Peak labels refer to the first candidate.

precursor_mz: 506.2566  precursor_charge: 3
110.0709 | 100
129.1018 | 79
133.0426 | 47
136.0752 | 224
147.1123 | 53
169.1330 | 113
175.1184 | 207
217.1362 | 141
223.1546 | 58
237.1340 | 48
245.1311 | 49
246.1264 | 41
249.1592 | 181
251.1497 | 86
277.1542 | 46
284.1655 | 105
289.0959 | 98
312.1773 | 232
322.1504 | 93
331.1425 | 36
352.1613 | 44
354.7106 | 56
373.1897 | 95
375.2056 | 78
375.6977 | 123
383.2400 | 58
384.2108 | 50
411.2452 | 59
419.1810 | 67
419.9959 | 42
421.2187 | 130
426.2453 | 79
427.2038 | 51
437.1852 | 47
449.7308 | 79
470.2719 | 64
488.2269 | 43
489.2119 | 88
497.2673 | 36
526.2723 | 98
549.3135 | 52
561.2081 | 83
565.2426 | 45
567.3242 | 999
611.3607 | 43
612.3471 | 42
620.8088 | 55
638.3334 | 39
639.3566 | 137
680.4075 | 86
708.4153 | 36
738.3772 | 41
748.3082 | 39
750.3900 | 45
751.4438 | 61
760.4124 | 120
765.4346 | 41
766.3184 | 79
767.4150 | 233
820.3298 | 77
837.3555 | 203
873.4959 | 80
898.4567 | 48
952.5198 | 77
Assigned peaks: immonium H at 110.0709, y1-H2O at 129.1018, immonium C(cam) at 133.0426, immonium Y at 136.0752, y1 at 147.1123, internal HV at 237.1340, a2 at 249.1592, b2 at 277.1542, y5++ at 284.1655, internal C[Carbamidomethyl]Q at 289.0959, internal PSH at 322.1504, y3 at 383.2400, internal PSHV at 421.2187, b3 at 437.1852, y4 at 470.2719, internal LC[Carbamidomethyl]QS at 489.2119, y5-H2O at 549.3135, b4 at 565.2426, y5 at 567.3242, y11++ at 620.8088, y6 at 680.4075, b6-H2O at 748.3082, y7 at 751.4438, b6 at 766.3184, b7-NH3 at 820.3298, b7 at 837.3555, y9 at 952.5198
Best match: YLC[Carbamidomethyl]QSNALPSHVK (almost certain)
Mods: carbamidomethylation on C3; Molecular formula: C66H105N19O20S; Calculated mass: 1515.7504 Da; Precursor error: -1.6 ppm; Explained intensity: 52%; Cleavages seen: 9 of 12; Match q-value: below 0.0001; Protein: NEDD4-like E3 ubiquitin-protein ligase WWP1 (WWP1, Q9H0M0); Position in protein: 556-568; Taxon: Homo sapiens; Stretches of unproven order: Y1-L2, S5-N6, H11-V12

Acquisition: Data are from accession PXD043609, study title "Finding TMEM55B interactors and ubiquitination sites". The origin of the sample is Homo sapiens. The study asks how the lysosomal protein TMEM55B coordinates cellular responses to oxidative stress. GFP-tagged TMEM55B (wild type or the PPXY-motif mutant P66A) was immunoprecipitated from U2OS cells treated with or without sodium arsenite, and the interactors and ubiquitination sites of TMEM55B were identified by mass spectrometry. Conditions of this sample: strain: U2OS; material: cells; genotype: overexpression of TMEM55B-GFP; extract: GFP immunoprecipitation, gel bands. Digested with trypsin. Precursors were fragmented using HCD; instrument: Orbitrap Fusion Lumos.